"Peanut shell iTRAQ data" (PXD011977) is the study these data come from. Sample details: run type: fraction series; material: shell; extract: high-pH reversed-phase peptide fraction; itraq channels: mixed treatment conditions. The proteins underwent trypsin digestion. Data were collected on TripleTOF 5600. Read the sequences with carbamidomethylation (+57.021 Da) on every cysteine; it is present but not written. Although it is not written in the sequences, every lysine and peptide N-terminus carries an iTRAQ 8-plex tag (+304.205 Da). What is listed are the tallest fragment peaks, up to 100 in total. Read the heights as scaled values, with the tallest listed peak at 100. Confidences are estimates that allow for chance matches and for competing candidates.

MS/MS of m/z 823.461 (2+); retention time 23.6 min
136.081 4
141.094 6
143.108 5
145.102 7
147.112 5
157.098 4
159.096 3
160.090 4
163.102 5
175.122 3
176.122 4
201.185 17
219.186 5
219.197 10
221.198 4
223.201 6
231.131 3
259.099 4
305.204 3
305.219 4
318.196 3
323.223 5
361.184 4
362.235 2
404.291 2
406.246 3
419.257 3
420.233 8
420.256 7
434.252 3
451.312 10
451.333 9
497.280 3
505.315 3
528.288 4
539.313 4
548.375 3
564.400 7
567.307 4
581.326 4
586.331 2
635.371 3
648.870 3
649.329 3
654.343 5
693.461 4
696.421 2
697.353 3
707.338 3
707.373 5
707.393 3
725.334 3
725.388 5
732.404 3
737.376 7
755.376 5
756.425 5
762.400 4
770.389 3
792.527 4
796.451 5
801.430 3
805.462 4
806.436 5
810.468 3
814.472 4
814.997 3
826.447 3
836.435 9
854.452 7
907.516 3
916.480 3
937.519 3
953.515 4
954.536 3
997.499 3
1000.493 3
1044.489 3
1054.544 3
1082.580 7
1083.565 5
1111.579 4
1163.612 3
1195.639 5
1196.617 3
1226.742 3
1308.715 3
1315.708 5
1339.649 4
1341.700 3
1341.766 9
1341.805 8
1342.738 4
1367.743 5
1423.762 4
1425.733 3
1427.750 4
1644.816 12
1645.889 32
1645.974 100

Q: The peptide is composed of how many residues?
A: It has 9 residues.

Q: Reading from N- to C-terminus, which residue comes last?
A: Lysine, i.e. K.

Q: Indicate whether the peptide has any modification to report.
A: Negative.

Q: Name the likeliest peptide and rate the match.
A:
  DFSTVVEIK: 99%

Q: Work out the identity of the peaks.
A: 1645.974 -> prec, 451.312 -> y1, 836.435 -> b5-H2O, 420.233 -> b1, 1082.580 -> b7, 854.452 -> b5, 564.400 -> y2, 737.376 -> b4-H2O, 755.376 -> b4, 654.343 -> b3, 1195.639 -> b8, 814.472 -> prec-H2O^2, 693.461 -> y3, 953.515 -> b6, 567.307 -> b2, 792.527 -> y4, 539.313 -> a2, 826.447 -> a5, 814.997 -> prec-NH3^2, 1226.742 -> y8

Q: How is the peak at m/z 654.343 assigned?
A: Identity of m/z 654.343: b3 - the first 3 residues (DFS), charge 1+.

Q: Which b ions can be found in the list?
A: b1, b2, b3, b4, b5, b6, b7 and b8.

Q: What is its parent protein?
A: Diacylglycerol kinase (Ahy_A01g001458, A0A445ENR6), residues 470 to 478 (shared; other genes: 1).

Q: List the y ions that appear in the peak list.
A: y1, y2, y3, y4 and y8.